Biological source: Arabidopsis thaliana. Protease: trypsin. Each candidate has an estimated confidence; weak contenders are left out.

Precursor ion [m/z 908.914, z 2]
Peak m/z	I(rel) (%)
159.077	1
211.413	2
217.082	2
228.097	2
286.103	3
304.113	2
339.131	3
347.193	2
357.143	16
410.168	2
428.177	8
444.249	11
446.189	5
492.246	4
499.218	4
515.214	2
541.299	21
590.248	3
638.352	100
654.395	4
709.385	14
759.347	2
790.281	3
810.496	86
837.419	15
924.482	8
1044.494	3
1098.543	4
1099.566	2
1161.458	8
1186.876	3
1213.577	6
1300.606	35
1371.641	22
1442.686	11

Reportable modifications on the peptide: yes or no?
None to report.

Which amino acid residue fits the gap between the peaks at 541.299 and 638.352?
Here the gap is 97.053, a match for proline (P) with its residue mass of 97.053.

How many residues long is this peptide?
The peptide is 19 residues long.

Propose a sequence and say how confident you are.
ESSAAASDSSSQAPPPAEK
Conf.: 0.99

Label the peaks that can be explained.
638.352: y6, 1300.606: y13, 1371.641: y14, 541.299: y5, 357.143: b4-H2O, 709.385: y7, 444.249: y4, 1442.686: y15, 1161.458: b13-H2O, 924.482: y9, 428.177: b5-H2O, 1213.577: y12, 446.189: b5, 499.218: b6-H2O, 1098.543: y11, 492.246: int(PPPAE), 286.103: b3-H2O, 217.082: b2, 304.113: b3, 347.193: y3, 159.077: int(SA)

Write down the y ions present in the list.
y3, y4, y5, y6, y7, y9, y11, y12, y13, y14 and y15.

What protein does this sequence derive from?
Heat shock protein 90-6, mitochondrial (HSP90-6, F4JFN3), residues 78 to 96; it is shared, with other genes numbering 4.

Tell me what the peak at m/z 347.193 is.
m/z 347.193 is due to y3, that is, the last 3 residues (AEK), charge 1+.

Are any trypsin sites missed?
Zero missed sites.